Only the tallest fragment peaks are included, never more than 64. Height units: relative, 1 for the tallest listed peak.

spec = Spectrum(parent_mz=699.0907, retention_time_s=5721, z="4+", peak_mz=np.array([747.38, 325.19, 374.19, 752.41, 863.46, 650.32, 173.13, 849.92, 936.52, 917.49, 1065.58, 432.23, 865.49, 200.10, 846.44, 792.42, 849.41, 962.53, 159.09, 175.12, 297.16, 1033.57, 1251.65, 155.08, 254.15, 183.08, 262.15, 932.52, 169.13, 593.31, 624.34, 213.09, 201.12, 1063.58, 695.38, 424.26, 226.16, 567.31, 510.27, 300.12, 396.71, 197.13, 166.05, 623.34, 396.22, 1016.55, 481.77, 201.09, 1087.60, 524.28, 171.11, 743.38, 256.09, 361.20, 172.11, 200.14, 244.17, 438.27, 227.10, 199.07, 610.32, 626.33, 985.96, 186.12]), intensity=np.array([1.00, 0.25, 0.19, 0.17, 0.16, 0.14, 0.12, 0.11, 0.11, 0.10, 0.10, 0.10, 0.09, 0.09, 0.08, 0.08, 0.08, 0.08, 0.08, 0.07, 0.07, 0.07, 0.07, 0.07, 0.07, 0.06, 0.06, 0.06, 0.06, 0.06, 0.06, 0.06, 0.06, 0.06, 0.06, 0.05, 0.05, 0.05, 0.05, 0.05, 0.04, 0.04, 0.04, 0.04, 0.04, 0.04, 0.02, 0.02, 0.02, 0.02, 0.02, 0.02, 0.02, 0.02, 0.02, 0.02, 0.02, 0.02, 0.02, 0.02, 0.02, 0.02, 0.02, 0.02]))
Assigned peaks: {"159.09": "immonium W", "172.11": "a2", "175.12": "y1", "183.08": "b2-NH3", "200.10": "b2", "297.16": "b3", "300.12": "int(PDS)", "325.19": "int(QPV)", "396.22": "b4", "424.26": "int(PVQV)", "510.27": "y4", "524.28": "b5", "623.34": "b6", "624.34": "int(PVQVAE)", "626.33": "y11++", "695.38": "y6", "743.38": "y13++", "752.41": "y7", "849.41": "y15++", "849.92": "y15++ 13C", "865.49": "y8", "936.52": "y9", "985.96": "y18++", "1065.58": "y10", "1251.65": "y11"}
Possible identities:
1. AQPVQVAEGSEPDSFWEALGGKATYR: 99%
PTMs: none
Chemical formula: C124H185N33O41
Calculated mass: 2792.3406 Da
Precursor mass error: -2.5 ppm
Share of listed intensity explained: 36%
Backbone bonds with an ion: 16 of 25
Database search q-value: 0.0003
Protein: Gelsolin (GSN, Q28372)
Taxon: Equus caballus
Order taken from the database: A1-Q2, A7-E8, G9-E11, P12-D13, S14-F15, G21-K22, A23-Y25

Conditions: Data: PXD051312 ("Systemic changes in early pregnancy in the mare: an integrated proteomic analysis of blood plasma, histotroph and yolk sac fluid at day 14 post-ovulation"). The analysed material came from Equus caballus. The protein sample was treated with trypsin for digestion. Fragment ions were generated by HCD.